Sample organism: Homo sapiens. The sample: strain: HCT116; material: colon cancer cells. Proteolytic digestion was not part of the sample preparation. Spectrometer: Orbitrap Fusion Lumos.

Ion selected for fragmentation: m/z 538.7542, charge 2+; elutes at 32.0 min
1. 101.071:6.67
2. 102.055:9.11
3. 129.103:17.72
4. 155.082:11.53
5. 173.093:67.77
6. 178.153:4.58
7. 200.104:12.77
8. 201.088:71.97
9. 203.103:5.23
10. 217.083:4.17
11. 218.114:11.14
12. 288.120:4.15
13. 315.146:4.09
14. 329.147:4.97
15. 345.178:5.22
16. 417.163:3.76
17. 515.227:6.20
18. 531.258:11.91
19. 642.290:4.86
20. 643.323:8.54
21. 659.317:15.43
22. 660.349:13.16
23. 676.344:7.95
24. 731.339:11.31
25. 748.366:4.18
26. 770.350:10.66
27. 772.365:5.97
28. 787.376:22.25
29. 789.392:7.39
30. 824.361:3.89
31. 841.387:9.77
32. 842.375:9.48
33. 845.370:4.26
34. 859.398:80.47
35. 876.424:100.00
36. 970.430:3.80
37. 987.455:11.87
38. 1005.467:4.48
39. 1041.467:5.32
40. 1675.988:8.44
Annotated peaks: 101.071 -> immonium Q | 102.055 -> immonium E | 173.093 -> a2 | 200.104 -> y2-H2O | 201.088 -> b2 | 217.083 -> int(ES) | 218.114 -> y2 | 288.120 -> b3 | 315.146 -> int(WQ) | 329.147 -> y3-NH3 | 345.178 -> int(SEK) | 417.163 -> b4 | 515.227 -> y4-NH3 | 531.258 -> int(SEKW) | 643.323 -> y5-NH3 | 660.349 -> y5 | 731.339 -> b6 | 772.365 -> y6-NH3 | 789.392 -> y6 | 841.387 -> b7-H2O | 842.375 -> b7-NH3 | 859.398 -> b7 | 876.424 -> y7 | 970.430 -> b8-NH3 | 987.455 -> b8 | 1005.467 -> y8
Top candidate: AESEKWQQA (firm)
Mods: none
Error: +0.4 ppm
Bond coverage: 7 of 8
Protein: 26S proteasome non-ATPase regulatory subunit 12 (PSMD12, O00232)
Location: 258-266
Organism: Homo sapiens